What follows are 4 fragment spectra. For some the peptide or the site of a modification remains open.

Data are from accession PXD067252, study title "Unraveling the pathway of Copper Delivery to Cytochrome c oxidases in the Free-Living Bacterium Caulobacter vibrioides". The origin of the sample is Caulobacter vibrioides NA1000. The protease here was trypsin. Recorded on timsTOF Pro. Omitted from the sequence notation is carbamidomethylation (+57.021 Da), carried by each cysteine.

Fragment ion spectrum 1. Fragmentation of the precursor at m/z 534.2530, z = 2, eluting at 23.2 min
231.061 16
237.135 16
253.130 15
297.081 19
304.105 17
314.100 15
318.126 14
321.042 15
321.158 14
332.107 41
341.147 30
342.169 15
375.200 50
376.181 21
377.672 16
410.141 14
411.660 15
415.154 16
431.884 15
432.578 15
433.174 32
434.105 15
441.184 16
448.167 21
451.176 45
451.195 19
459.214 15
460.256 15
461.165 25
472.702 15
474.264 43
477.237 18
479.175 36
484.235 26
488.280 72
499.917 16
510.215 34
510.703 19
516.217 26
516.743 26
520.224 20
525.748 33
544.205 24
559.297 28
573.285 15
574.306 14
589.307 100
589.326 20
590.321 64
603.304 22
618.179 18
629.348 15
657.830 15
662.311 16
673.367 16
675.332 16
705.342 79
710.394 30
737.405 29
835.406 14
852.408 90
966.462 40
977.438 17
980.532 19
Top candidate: TN(deam)DFTINNK
Confidence in the match: low
Not ruled out: none
Identified fragments: 488.280 y4+ | 375.200 y3+ | 332.107 b3+ | 966.462 y8+ | 479.175 b4+ | 461.165 b4-H2O+ | 589.326 y5+ | 314.100 b3-H2O+

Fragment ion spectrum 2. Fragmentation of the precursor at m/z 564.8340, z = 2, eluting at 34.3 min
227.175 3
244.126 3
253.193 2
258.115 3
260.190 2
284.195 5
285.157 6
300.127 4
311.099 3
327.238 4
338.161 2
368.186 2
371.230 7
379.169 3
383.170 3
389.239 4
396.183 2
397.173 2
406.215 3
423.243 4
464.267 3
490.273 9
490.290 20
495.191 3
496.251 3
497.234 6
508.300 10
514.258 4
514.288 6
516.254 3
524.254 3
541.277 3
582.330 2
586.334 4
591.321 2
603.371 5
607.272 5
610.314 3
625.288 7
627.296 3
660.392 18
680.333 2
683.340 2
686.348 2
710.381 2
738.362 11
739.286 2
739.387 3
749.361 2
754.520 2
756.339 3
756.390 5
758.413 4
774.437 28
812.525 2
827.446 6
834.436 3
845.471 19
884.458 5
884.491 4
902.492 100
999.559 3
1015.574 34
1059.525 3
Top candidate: ILGANGLTEIK
Confidence in the match: very high
Not ruled out: none
Elemental formula: C50H89N13O16
Calculated monoisotopic mass: 1127.6550 Da
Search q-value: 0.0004
Peptide ends: one end was not made by the enzyme
Order not shown by the fragments: E9-K11
Identified fragments: 902.492 y9+ | 1015.574 y10+ | 774.437 y7+ | 490.290 y4+ | 845.471 y8+ | 660.392 y6+ | 371.230 y3-H2O+ | 285.157 int NGL | 603.371 y5+ | 284.195 b3+ | 884.491 y9-H2O+ | 423.243 y8++ | 389.239 y3+ | 227.175 b2+

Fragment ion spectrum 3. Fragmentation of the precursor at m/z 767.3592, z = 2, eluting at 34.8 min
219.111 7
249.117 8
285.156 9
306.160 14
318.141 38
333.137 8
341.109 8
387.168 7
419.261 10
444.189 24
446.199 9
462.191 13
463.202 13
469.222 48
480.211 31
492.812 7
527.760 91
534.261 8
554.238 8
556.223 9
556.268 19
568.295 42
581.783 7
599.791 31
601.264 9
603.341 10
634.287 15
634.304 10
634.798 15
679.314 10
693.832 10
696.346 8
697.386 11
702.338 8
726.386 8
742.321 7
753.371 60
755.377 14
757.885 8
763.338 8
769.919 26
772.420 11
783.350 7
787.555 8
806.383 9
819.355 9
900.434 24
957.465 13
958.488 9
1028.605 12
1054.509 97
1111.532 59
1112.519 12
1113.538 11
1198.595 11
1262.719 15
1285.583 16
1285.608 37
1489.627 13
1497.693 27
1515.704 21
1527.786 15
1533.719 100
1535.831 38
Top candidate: FTSSGPGFGQVYMR
Confidence in the match: very high
Not ruled out: none
Elemental formula: C69H100N18O20S
Calculated monoisotopic mass: 1532.7082 Da
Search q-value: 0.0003
Peptide ends: one end was not made by the enzyme
Order not shown by the fragments: M13-R14
Identified fragments: 1533.719 p+ | 1054.509 y9+ | 527.760 y9++ | 753.371 y6+ | 1111.532 y10+ | 469.222 y3+ | 568.295 y4+ | 318.141 b3-H2O+ | 1285.608 y12+ | 599.791 y11++ | 480.211 b5+ | 900.434 y7+ | 556.268 y10++ | 634.798 y12-NH3++ | 634.287 b7+ | 306.160 y2+ | 462.191 b5-H2O+ | 957.465 y8+ | 679.314 y5-NH3+ | 693.832 y13++ | 634.304 y12-H2O++ | 285.156 int GQV | 696.346 y5+ | 763.338 b8-H2O+

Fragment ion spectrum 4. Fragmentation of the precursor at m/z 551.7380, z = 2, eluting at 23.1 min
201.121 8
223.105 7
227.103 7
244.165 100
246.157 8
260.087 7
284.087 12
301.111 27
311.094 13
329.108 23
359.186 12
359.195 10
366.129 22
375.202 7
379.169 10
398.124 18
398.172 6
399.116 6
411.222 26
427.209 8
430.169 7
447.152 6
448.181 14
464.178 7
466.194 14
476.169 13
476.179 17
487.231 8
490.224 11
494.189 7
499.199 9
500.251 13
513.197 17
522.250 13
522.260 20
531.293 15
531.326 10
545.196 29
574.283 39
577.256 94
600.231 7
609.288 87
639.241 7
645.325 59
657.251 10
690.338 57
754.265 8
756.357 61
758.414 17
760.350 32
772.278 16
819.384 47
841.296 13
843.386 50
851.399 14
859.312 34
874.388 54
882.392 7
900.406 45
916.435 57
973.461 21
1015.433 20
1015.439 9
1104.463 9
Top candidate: SN(deam)GSFSYDPK
Confidence in the match: very high
Not ruled out: none
Elemental formula: C48H67N11O19
Calculated monoisotopic mass: 1101.4615 Da
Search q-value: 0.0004
Order not shown by the fragments: P9-K10
Identified fragments: 244.165 y2+ | 609.288 y5+ | 756.357 y6+ | 843.386 y7+ | 900.406 y8+ | 859.312 b8+ | 329.108 b4-H2O+ | 366.129 int SYD | 522.260 y4+ | 513.197 int FSYD | 476.179 b5-H2O+ | 466.194 a5+ | 841.296 b8-H2O+ | 359.195 y3+ | 1015.439 y9+ | 260.087 b3+ | 494.189 b5+ | 882.392 y8-H2O+ | 398.172 int FSY